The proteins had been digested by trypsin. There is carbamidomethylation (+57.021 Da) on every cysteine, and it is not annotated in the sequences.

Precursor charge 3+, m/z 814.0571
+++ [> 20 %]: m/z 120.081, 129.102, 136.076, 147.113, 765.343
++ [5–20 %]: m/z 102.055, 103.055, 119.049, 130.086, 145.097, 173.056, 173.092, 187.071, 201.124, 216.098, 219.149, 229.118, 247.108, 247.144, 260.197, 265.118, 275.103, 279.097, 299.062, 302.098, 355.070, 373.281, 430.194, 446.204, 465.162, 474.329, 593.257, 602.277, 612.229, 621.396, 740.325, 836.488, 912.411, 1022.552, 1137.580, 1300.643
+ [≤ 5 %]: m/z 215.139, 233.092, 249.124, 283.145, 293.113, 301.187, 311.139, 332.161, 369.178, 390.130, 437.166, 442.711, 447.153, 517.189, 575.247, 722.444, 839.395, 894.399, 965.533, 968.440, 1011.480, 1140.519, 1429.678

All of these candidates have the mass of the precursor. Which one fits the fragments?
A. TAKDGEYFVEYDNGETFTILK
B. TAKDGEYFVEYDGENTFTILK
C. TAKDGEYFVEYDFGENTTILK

The peptide is TAKDGEYFVEYDGENTFTILK (B). For the b and y ions, the match counts are 17 for A, 19 for B and 15 for C.

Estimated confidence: very high
Peak assignments: 102.06 immonium E | 120.08 immonium F | 129.10 y1-H2O | 130.09 y1-NH3 | 136.08 immonium Y | 145.10 a2 | 147.11 y1 | 173.06 int(DG) | 173.09 b2 | 187.07 int(GE) | 201.12 int(VE-CO) | 215.14 int(TI) | 216.10 int(NT) | 219.15 int(FV-CO) | 229.12 int(VE) | 247.14 int(FV) | 249.12 int(TF) | 260.20 y2 | 265.12 int(EY-CO) | 275.10 int(EY-H2O) | 279.10 int(YD) | 283.15 int(YF-CO) | 293.11 int(EY) | 301.19 b3 | 302.10 int(DGE) | 311.14 int(YF) | 373.28 y3 | 430.19 int(KDGE) | 465.16 int(DGEY) | 474.33 y4 | 602.28 b6 | 621.40 y5 | 722.44 y6 | 765.34 b7 | 836.49 y7 | 894.40 b8-H2O | 912.41 b8 | 965.53 y8 | 1011.48 b9 | 1022.55 y9 | 1137.58 y10 | 1140.52 b10 | 1300.64 y11 | 1429.68 y12